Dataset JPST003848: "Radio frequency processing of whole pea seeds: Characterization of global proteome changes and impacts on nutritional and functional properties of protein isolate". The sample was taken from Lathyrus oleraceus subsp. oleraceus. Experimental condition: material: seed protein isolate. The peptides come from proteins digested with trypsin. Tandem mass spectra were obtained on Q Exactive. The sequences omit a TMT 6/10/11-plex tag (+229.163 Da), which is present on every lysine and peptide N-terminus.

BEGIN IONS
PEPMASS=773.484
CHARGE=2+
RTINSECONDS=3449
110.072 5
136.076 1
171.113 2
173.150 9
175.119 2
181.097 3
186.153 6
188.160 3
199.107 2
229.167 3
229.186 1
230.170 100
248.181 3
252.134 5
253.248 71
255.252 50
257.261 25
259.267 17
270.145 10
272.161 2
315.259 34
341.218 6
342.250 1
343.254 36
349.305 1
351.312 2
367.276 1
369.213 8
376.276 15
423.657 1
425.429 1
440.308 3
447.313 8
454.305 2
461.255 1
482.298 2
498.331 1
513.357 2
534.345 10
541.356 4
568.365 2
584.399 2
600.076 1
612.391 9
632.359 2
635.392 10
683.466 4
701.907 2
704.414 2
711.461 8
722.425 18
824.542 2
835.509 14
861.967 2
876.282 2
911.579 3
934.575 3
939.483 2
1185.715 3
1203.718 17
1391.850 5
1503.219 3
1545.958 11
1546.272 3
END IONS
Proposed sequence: LPTAVLSTSAK (confident)
Modifications: only the fixed ones; Cleavages seen: 10 of 10; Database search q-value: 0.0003; Source protein: 26S proteasome non-ATPase regulatory subunit 1 homolog (KIW84_070205, A0A9D4ZTB4); Residues: 843-853; Measured neutral mass: 1544.953 Da; Stretches of unproven order: none
Labelled peaks:
whole tag: 230.17
internal PTA-18: 252.13
internal PTA: 270.15
internal TAV: 272.16
a1: 315.26
b1: 343.25
internal PTAV: 369.21
y1: 376.28
b2: 440.31
y2: 447.31
internal PTAVL: 482.30
a3: 513.36
y3: 534.35
b3: 541.36
a4: 584.40
b4: 612.39
y4: 635.39
a5: 683.47
y5-18: 704.41
b5: 711.46
y5: 722.43
b6: 824.54
y6: 835.51
b7: 911.58
y7: 934.58
y10-18: 1185.72
y10: 1203.72
precursor: 1545.96